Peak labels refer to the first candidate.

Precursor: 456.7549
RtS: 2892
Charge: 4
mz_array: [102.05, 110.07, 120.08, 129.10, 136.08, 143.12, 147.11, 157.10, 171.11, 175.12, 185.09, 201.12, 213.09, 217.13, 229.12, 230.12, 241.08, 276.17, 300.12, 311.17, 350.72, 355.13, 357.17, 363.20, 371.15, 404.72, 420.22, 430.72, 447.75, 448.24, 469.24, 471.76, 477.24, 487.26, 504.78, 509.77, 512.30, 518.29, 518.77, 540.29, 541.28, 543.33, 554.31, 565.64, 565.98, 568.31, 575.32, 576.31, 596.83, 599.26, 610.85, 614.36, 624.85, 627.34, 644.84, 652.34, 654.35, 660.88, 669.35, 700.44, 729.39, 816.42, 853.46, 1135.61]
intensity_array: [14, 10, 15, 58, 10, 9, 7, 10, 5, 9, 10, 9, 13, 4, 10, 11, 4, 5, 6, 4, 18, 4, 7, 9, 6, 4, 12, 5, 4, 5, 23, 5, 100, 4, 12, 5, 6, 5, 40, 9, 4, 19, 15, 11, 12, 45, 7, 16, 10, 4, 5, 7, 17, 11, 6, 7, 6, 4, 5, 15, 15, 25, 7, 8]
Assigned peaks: y1 +R at 175.12 | y2 +T at 276.17 | y3 +S at 363.20 | y4 +G at 420.22 | y5 +G at 477.24 | y6 +V at 576.31 | b2 +ID at 229.12 | b7++ at 404.72 | b8++ +E at 469.24 | b9++ +V at 518.77 | b10 +V at 1135.61 | b10++ at 568.31 | b11++ +L at 624.85 | y5-H2O++ at 230.12 | b6-NH3 at 654.35 | b9-H2O++ at 509.77 | a2 at 201.12 | VG-CO internal at 129.10 | VG internal at 157.10 | immonium E at 102.05 | immonium H at 110.07
Best candidate: IDKSQVHEVVLVGGSTR
Assignment confidence: very high, 99%
Intensity explained: 54%; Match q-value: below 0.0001; Measured neutral mass: 1822.990 Da; Residues the ladder does not order: I1-D2, K3-H7

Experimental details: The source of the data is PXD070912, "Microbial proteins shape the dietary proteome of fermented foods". Conditions of this sample: material: tempeh; extract: SDS lysate, S-Trap tryptic peptides. Proteins were proteolysed with trypsin. Spectra were acquired by HCD fragmentation; the instrument was Orbitrap Exploris 480.